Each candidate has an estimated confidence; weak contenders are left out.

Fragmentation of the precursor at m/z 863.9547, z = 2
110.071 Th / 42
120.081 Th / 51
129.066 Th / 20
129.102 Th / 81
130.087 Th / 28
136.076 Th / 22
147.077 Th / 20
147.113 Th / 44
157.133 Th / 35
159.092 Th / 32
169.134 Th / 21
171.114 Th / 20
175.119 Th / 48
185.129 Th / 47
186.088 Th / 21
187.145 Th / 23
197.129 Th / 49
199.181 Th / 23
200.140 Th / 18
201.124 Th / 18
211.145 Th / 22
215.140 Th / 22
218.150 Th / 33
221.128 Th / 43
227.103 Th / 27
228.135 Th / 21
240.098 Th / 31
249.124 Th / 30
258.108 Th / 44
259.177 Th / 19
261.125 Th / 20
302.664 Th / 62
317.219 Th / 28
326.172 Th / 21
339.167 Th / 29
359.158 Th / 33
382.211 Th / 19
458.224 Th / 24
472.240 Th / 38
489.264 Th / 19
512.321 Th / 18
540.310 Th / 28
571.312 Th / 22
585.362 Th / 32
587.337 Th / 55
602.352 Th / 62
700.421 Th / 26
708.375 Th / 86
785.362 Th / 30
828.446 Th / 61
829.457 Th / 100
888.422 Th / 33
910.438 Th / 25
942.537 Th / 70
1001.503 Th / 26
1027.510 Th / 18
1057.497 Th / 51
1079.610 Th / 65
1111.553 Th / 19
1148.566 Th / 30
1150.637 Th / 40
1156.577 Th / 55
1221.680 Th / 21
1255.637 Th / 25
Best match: TFEQAAHIELPMIAR (confidence 99%)
Modified residues: none; Theoretical neutral mass: 1725.8872 Da; Intensity explained: 29%; Protein match: Aldehyde dehydrogenase domain-containing protein (LOC100833155, I1GZ41); Taxon: Brachypodium distachyon; Neutral mass: 1725.895 Da
Peak annotations: y7 (829.46), y8 (942.54), y9 (1079.61), y5 (587.34), imm F (120.08), y1 (175.12), a2 (221.13), imm H (110.07), y10 (1150.64), b7 (785.36), b2 (249.12), y9^2 (540.31), y6 (700.42), y11 (1221.68)

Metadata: The sample was obtained from Brachypodium distachyon. Recorded for this sample: material: leaf; health: healthy; extract: co-immunoprecipitation eluate, in-gel trypsin digest. The digestion used trypsin. Fragmentation was carried out by HCD, with Q Exactive HF as the instrument.